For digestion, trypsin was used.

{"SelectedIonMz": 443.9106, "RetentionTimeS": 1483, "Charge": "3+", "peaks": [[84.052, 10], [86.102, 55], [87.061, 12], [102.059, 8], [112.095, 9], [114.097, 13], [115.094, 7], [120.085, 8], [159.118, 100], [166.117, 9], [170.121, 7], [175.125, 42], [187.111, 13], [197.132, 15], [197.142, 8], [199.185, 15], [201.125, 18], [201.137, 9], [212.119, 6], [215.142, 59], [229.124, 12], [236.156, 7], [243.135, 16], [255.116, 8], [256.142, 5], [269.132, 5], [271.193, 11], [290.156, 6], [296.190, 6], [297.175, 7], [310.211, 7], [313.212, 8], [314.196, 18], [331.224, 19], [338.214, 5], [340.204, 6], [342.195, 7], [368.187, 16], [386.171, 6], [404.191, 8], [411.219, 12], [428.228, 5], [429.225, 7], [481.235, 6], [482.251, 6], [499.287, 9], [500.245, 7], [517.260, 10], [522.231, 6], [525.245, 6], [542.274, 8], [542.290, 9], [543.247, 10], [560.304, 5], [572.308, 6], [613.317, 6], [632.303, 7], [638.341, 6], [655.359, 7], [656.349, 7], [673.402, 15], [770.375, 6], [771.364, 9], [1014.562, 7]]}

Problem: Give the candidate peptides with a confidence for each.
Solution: SVELIDIGGN(+0.98)RR - 98%

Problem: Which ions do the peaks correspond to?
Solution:
102.059 E immonium
159.118 a(2)
166.117 y(2)²⁺
175.125 y(1)
187.111 b(2)
313.212 y(2)-H2O
314.196 y(2)-NH3
331.224 y(2)
411.219 b(4)-H2O
429.225 b(4)
499.287 y(9)-NH3²⁺
543.247 y(5)-NH3
560.304 y(5)
572.308 y(10)²⁺
613.317 y(11)-NH3²⁺
656.349 y(6)-NH3
673.402 y(6)
770.375 y(7)-H2O
771.364 y(7)-NH3
1014.562 y(9)

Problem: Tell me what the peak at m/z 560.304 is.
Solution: m/z 560.304 is y(5): the last 5 residues (GGNRR), charge 1+.

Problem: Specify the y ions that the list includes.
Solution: y1, y2, y5, y6, y9 and y10.

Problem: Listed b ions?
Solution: b2 and b4.

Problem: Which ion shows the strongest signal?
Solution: You are looking at a(2) at m/z 159.118, which corresponds to the first 2 residues (SV), charge 1+, minus CO.